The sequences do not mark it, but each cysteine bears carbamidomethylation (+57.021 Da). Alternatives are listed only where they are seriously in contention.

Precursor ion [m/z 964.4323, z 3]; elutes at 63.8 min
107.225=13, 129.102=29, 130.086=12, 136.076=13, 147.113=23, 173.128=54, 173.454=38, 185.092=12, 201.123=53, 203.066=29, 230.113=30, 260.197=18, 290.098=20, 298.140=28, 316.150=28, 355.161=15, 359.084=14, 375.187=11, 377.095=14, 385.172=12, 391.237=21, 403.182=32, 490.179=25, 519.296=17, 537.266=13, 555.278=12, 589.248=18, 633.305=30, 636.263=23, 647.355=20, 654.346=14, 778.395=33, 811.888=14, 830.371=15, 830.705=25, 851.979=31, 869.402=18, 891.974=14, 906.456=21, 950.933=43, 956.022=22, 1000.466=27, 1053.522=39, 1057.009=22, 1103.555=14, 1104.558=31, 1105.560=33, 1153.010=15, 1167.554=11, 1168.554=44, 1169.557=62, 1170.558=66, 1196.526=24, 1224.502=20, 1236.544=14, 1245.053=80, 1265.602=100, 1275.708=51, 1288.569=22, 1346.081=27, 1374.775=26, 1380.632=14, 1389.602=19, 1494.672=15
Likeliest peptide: LSDSPSCLVYDKNDP(ox)DFQM(ox)QQMLK
Conf.: 65%
Alternative assignments: LSDSPSCLVYDKNDPDFQM(ox)QQM(ox)LK [20%]
Same sequence; the site is what is uncertain.
Protein: Chaperone protein HtpG (htpG, A0AA86AMI3) | Organism: Sulfurospirillum multivorans | Precursor neutral mass: 2890.275 Da
Explained peaks (first sequence):
147.11: y1
260.20: y2
391.24: y3
519.30: y4
647.36: y5
1153.01: y18^2
1196.53: y19^2
1245.05: y20^2
1288.57: y21^2
1346.08: y22^2
1389.60: y23^2
201.12: b2
316.15: b3
403.18: b4
129.10: y1-18
130.09: y1-17
1236.54: y20-17^2
298.14: b3-18
385.17: b4-18
173.13: a2
375.19: a4
290.10: int(SDS)
136.08: Y immonium

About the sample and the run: Species listed for the study: Sulfurospirillum multivorans and Sulfurospirillum cavolei NBRC 109482. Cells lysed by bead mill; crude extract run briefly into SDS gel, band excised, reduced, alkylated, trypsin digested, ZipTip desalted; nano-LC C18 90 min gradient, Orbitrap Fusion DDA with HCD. Sample details: material: cells; extract: crude extract, short SDS gel cleanup. Cleaved with trypsin. Note that the data were acquired on Orbitrap Fusion with HCD fragmentation.